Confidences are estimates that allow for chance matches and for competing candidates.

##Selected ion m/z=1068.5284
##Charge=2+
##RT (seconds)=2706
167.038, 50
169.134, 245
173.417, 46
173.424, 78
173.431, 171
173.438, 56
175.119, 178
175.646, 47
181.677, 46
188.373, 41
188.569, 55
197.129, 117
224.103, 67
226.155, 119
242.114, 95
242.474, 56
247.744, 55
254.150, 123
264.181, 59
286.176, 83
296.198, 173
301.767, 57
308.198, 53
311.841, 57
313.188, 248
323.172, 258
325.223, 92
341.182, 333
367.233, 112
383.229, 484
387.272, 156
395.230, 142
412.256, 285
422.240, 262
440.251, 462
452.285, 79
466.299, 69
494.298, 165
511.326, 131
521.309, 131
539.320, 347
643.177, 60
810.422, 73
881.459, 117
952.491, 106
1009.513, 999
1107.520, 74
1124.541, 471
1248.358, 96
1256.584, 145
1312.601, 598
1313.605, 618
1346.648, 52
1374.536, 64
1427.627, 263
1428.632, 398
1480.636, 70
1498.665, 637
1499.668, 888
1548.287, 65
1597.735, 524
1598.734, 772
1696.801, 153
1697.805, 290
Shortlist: {"VSGPVVVADGMN(+0.98)GAAMYELVR": "firm"}
PTMs: deamidation on N12
Molecular formula: C92H150N24O30S2
Calculated monoisotopic mass: 2135.0391 Da
Explained intensity: 79%
Backbone bonds with an ion: 12 of 20
Source protein: V-type proton ATPase catalytic subunit A (Q39442)
Location: 27-47
Fragment ions: 175.119 = y1 | 387.272 = y3 | 810.422 = y6 | 952.491 = y8 | 1009.513 = y9 | 1124.541 = y10 | 1312.601 = y12 | 1427.627 = y13 | 1498.665 = y14 | 1597.735 = y15 | 1696.801 = y16 | 341.182 = b4 | 440.251 = b5 | 539.320 = b6 | 1107.520 = y10-NH3 | 323.172 = b4-H2O | 422.240 = b5-H2O | 521.309 = b6-H2O | 313.188 = a4 | 412.256 = a5 | 511.326 = a6 | 169.134 = internal PV-CO | 197.129 = internal PV | 224.103 = internal SGP-H2O | 242.114 = internal SGP | 254.150 = internal GPV | 296.198 = internal PVV | 466.299 = internal PVVVA | 1313.605 = y12+i | 1428.632 = y13+i | 1499.668 = y14+i | 1598.734 = y15+i | 1697.805 = y16+i

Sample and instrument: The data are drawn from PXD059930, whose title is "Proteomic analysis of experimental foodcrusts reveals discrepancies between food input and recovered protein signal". Digested with trypsin. Instrument and fragmentation method: Orbitrap Fusion, HCD.